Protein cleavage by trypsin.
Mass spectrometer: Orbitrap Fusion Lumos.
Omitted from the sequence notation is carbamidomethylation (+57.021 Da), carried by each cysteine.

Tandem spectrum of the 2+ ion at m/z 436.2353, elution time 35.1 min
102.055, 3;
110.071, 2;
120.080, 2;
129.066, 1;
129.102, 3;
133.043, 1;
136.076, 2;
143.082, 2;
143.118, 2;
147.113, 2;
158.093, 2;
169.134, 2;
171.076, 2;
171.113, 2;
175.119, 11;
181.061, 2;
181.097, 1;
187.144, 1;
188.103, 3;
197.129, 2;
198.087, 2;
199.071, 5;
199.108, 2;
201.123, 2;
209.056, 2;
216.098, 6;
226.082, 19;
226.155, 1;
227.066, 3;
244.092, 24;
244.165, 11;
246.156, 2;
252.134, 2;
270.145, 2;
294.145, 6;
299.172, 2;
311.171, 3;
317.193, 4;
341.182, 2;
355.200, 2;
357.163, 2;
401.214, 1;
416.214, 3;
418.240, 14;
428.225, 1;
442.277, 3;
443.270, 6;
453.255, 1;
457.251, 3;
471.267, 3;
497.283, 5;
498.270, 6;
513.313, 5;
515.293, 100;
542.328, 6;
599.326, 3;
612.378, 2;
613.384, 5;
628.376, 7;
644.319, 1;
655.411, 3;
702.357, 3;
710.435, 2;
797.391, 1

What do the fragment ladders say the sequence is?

Neutral mass 870.456 Da (precursor m/z 436.2353, 2+).

The y series is read from the C-terminus and starts from water plus a proton (19.018):
y1 175.119: +156.101 = R
y2 246.156: +71.037 = A
y3 317.193: +71.037 = A
y4 418.240: +101.047 = T
y5 515.293: +97.053 = P
y6 628.376: +113.083 = L/I
Step from the last y ion to MH+: 243.09 = a gap that fits D + Q, or E + N, or G + W (order open)

Combined: [gap 243.09]LPTAAR. These steps give only the mass of each gap. L is written for L/I.

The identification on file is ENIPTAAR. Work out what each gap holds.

The gap of 243.09 is EN, calculated 243.086.
Total: 870.456 Da calculated, 870.456 Da from the precursor.

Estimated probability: 99%
Ion assignments: 102.06 -> a1, 143.08 -> int. AA, 158.09 -> y1-NH3, 171.11 -> int. PT-CO, 175.12 -> y1, 181.10 -> int. PT-H2O, 199.11 -> int. PT, 216.10 -> a2, 226.08 -> b2-H2O, 227.07 -> b2-NH3, 244.09 -> b2, 246.16 -> y2, 252.13 -> int. PTA-H2O, 270.15 -> int. PTA, 317.19 -> y3, 341.18 -> int. PTAA, 401.21 -> y4-NH3, 418.24 -> y4, 497.28 -> y5-H2O, 498.27 -> y5-NH3, 515.29 -> y5, 628.38 -> y6